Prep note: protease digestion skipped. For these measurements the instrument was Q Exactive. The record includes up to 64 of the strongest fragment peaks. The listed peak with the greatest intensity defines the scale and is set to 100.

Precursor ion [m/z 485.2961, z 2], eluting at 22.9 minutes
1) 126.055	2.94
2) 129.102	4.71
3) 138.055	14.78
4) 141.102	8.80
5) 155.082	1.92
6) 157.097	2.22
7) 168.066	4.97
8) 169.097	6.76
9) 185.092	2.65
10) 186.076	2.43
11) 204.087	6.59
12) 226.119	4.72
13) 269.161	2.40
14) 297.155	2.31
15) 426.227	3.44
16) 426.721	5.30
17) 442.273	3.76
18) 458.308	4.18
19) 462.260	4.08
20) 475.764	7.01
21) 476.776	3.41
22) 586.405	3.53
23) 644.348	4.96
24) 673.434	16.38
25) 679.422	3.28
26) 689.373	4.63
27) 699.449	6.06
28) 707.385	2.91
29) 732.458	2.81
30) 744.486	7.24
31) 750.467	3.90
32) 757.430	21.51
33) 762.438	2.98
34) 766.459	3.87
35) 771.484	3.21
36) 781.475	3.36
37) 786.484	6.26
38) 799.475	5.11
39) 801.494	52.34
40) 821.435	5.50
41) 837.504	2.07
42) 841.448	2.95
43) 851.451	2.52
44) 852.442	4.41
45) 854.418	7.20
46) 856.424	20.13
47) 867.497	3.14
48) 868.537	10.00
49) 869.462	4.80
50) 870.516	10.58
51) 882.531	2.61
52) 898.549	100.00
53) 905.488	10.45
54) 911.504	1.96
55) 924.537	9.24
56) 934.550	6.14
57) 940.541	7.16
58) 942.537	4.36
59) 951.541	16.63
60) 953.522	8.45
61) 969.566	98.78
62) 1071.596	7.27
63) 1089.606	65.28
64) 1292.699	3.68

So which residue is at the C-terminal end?
That is valine (V).

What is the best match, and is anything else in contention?
APGASKLRAV, probability 0.99

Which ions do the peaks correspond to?
ion	m/z
y(4)+	458.308
y(5)+	586.405
y(6)+	673.434
y(8)+	801.494
y(9)+	898.549
b(2)+	169.097
b(3)+	226.119
b(4)+	297.155
b(8)+	781.475
a(2)+	141.102
a(4)+	269.161
precursor-NH3++	476.776

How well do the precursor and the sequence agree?
By calculation the m/z is 485.2956, which means an error of +1.0 ppm.

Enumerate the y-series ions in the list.
y4, y5, y6, y8 and y9.

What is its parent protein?
Cyclic GMP-AMP synthase (CGAS, Q8N884), residues 159 to 168.